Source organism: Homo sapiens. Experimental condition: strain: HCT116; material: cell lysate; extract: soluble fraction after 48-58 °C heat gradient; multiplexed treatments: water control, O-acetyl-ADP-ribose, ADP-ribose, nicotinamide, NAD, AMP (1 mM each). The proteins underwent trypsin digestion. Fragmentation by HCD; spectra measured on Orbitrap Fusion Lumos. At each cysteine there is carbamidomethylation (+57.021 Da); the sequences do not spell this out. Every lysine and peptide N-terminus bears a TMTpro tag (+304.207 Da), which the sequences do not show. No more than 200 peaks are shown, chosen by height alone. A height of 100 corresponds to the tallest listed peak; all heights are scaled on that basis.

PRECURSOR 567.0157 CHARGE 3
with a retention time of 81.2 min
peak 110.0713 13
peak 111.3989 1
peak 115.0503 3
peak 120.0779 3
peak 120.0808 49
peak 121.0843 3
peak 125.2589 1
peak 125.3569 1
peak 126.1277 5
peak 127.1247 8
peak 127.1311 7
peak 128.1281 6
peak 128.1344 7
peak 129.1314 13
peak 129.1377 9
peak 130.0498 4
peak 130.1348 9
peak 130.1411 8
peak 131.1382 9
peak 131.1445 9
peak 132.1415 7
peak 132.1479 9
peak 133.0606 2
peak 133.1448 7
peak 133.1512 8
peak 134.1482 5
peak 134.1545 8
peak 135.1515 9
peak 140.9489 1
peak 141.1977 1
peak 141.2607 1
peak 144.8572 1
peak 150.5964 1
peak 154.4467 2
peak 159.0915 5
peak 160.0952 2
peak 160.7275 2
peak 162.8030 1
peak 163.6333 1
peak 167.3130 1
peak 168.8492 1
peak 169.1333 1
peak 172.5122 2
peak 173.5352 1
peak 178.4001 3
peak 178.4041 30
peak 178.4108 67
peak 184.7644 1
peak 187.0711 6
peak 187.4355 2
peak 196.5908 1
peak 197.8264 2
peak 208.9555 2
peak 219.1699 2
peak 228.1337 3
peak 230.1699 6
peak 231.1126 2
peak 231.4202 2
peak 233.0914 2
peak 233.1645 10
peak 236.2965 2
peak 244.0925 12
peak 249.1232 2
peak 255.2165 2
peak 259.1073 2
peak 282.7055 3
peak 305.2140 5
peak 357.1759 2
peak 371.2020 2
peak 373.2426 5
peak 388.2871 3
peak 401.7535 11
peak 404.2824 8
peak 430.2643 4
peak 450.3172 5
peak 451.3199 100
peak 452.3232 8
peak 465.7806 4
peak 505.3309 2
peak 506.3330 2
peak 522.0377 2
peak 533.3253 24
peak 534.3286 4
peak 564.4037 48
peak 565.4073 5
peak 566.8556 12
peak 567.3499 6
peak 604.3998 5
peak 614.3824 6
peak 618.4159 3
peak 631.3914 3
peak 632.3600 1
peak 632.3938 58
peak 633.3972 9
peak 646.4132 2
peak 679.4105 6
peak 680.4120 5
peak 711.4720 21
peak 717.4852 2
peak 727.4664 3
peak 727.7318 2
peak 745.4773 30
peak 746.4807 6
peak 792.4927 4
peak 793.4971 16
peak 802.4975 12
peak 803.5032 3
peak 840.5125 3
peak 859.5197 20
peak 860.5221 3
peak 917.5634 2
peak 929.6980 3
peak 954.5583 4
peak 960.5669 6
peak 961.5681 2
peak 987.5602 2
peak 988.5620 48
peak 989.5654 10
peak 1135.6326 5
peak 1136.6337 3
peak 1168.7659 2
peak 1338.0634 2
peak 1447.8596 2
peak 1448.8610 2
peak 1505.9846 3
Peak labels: 451.3199 y1 | 632.3938 b3 | 120.0808 immonium F | 564.4037 y2 | 988.5620 b7 | 745.4773 b4 | 533.3253 b2 | 711.4720 y3 | 859.5197 b6 | 129.1314 tag reporter | 244.0925 GGE internal | 802.4975 b5 | 989.5654 b7 13C | 135.1515 tag reporter | 129.1377 tag reporter | 633.3972 b3 13C | 130.1348 tag reporter | 132.1479 tag reporter | 131.1382 tag reporter | 131.1445 tag reporter | 127.1247 tag reporter | 134.1545 tag reporter | 452.3232 y1 13C | 130.1411 tag reporter | 404.2824 b1 | 133.1512 tag reporter | 127.1311 tag reporter | 132.1415 tag reporter | 133.1448 tag reporter | 128.1344 tag reporter | 960.5669 a7 | 128.1281 tag reporter | 746.4807 b4 13C | 614.3824 b3-H2O | 187.0711 GE internal | 565.4073 y2 13C | 126.1277 tag reporter | 604.3998 a3 | 134.1482 tag reporter | 305.2140 intact tag | 1135.6326 b8 | 534.3286 b2 13C | 954.5583 y6 | 727.4664 b4-H2O | 282.7055 y2^2 | 860.5221 b6 13C | 115.0503 GG internal | 121.0843 immonium F 13C | 1136.6337 b8 13C | 840.5125 y4 | 803.5032 b5 13C | 228.1337 LGG internal | 505.3309 a2 | 717.4852 a4 | 961.5681 a7 13C | 357.1759 LGGE internal
Peptide: VEVLGGEFLK (confidence 0.99)
Theoretical neutral mass: 1698.0213 Da
Error: +2.3 ppm
Bonds covered: 9 of 9
From protein: Importin subunit beta-1 (KPNB1, Q14974)
Residues: 636-645
Taxon: Homo sapiens
Precursor neutral mass: 1698.025 Da
Peptide ends: one end was not made by the enzyme